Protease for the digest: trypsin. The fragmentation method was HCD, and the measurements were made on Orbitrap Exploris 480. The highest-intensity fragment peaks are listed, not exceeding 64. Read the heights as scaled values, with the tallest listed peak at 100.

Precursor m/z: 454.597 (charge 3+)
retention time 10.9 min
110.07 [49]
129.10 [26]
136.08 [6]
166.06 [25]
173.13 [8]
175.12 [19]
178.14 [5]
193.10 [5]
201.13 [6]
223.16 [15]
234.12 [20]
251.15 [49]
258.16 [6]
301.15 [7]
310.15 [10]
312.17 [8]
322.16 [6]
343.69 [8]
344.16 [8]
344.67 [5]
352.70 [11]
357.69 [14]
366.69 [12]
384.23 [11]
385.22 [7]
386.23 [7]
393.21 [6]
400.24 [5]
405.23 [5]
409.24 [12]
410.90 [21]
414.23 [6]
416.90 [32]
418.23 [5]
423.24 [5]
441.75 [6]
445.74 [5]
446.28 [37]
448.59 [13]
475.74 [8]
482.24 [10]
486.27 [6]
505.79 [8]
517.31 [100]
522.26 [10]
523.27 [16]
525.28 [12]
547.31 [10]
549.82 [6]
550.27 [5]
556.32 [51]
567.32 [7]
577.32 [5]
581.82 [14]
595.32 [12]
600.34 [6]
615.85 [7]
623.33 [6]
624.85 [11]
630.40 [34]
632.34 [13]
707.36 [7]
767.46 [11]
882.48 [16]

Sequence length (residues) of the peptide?
12 residues in total.

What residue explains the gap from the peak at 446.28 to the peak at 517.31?
Taking the difference yields 71.03, in agreement with alanine (A), residue mass 71.04.

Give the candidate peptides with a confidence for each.
1) LHTKDHLASLAR: 99%

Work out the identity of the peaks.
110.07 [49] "immonium H"
129.10 [26] "?"
136.08 [6] "?"
166.06 [25] "?"
173.13 [8] "int. SL-CO"
175.12 [19] "y1"
178.14 [5] "?"
193.10 [5] "?"
201.13 [6] "int. SL"
223.16 [15] "a2"
234.12 [20] "?"
251.15 [49] "b2"
258.16 [6] "?"
301.15 [7] "?"
310.15 [10] "?"
312.17 [8] "?"
322.16 [6] "?"
343.69 [8] "?"
344.16 [8] "?"
344.67 [5] "?"
352.70 [11] "?"
357.69 [14] "b6-H2O++"
366.69 [12] "b6++"
384.23 [11] "y7++"
385.22 [7] "?"
386.23 [7] "?"
393.21 [6] "?"
400.24 [5] "?"
405.23 [5] "?"
409.24 [12] "?"
410.90 [21] "?"
414.23 [6] "b7-H2O++"
416.90 [32] "y11+++"
418.23 [5] "?"
423.24 [5] "b7++"
441.75 [6] "y8++"
445.74 [5] "?"
446.28 [37] "y4"
448.59 [13] "parent-H2O+++"
475.74 [8] "?"
482.24 [10] "int. HTKD"
486.27 [6] "?"
505.79 [8] "y9++"
517.31 [100] "y5"
522.26 [10] "?"
523.27 [16] "?"
525.28 [12] "?"
547.31 [10] "y10-H2O++"
549.82 [6] "?"
550.27 [5] "?"
556.32 [51] "y10++"
567.32 [7] "a5"
577.32 [5] "b5-H2O"
581.82 [14] "?"
595.32 [12] "b5"
600.34 [6] "?"
615.85 [7] "?"
623.33 [6] "?"
624.85 [11] "y11++"
630.40 [34] "y6"
632.34 [13] "?"
707.36 [7] "?"
767.46 [11] "y7"
882.48 [16] "y8"